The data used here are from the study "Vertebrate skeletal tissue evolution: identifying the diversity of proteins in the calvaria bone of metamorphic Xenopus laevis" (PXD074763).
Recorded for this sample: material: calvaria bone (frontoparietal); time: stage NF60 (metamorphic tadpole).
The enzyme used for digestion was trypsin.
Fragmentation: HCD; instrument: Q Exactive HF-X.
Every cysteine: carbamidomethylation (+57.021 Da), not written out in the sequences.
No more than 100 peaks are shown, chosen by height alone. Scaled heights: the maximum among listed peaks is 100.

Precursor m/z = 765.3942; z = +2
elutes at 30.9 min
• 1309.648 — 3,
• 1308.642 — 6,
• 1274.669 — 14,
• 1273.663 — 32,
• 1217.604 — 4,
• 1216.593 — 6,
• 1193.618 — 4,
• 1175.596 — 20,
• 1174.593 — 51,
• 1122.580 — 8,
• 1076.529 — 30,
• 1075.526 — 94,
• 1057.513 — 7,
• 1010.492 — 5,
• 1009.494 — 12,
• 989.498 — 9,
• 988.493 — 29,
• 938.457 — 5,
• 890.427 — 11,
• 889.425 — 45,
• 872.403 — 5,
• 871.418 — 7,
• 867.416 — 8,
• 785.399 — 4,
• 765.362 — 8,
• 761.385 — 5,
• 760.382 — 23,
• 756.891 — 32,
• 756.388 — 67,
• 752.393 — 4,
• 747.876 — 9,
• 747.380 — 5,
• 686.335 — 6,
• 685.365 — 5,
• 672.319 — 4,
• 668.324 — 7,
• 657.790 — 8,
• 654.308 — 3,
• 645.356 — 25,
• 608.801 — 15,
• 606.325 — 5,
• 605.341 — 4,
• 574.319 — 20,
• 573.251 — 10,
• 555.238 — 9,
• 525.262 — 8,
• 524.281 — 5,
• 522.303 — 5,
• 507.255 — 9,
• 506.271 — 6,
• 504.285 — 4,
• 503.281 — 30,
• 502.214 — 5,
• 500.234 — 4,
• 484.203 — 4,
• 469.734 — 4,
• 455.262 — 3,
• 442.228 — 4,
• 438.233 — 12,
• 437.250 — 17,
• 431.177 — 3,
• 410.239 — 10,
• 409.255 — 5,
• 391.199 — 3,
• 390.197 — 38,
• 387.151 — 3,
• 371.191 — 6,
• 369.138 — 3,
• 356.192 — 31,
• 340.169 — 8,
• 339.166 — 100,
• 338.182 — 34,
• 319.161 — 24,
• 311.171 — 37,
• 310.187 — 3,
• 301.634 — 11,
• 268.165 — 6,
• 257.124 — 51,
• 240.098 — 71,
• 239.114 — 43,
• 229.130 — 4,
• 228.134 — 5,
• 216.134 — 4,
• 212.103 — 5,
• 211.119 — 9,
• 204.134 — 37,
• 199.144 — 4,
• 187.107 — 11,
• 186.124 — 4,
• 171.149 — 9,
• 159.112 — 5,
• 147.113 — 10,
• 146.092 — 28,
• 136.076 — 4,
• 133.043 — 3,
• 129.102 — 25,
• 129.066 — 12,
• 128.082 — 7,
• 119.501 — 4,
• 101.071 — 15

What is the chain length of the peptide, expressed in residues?
The peptide is 15 residues long.

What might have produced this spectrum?
QQVVSVEDAALADGK - 99%

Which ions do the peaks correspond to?
339.166: b3-NH3 | 1075.526: y11 | 240.098: b2-NH3 | 756.388: prec-H2O++ | 1174.593: y12 | 257.124: b2 | 889.425: y9 | 239.114: b2-H2O | 390.197: y4 | 204.134: y2 | 338.182: b3-H2O | 1273.663: y13 | 756.891: prec-H2O++ iso1 | 356.192: b3 | 503.281: y5 | 1076.529: y11 iso1 | 988.493: y10 | 645.356: y7 | 129.102: y1-H2O | 319.161: y3 | 760.382: y8 | 1175.596: y12 iso1 | 574.319: y6 | 437.250: b4-H2O | 101.071: a1 | 1274.669: y13 iso1 | 438.233: b4-NH3 | 1009.494: b10-H2O | 890.427: y9 iso1 | 187.107: y2-NH3 | 147.113: y1 | 171.149: VV-CO internal | 989.498: y10 iso1 | 867.416: b8-H2O | 1122.580: b11-H2O | 340.169: b3-NH3 iso1 | 525.262: b5-NH3 | 1057.513: y11-H2O | 871.418: y9-H2O | 1308.642: b13-H2O | 371.191: DAAL internal | 761.385: y8 iso1 | 228.134: QV internal | 872.403: y9-NH3 | 938.457: b9-H2O | 524.281: b5-H2O | 1010.492: b10-H2O iso1 | 1193.618: b12-H2O | 229.130: a2 | 504.285: y5 iso1 | 752.393: b7-H2O | 186.124: y2-H2O | 199.144: VV internal | 387.151: EDAA internal | 455.262: b4 | 391.199: y4 iso1 | 431.177: SVED internal | 1309.648: b13-H2O iso1

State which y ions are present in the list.
y1, y2, y3, y4, y5, y6, y7, y8, y9, y10, y11, y12 and y13.

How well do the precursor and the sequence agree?
The theoretical m/z is 765.3939, which gives an error of +0.4 ppm.

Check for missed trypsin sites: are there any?
No missed sites.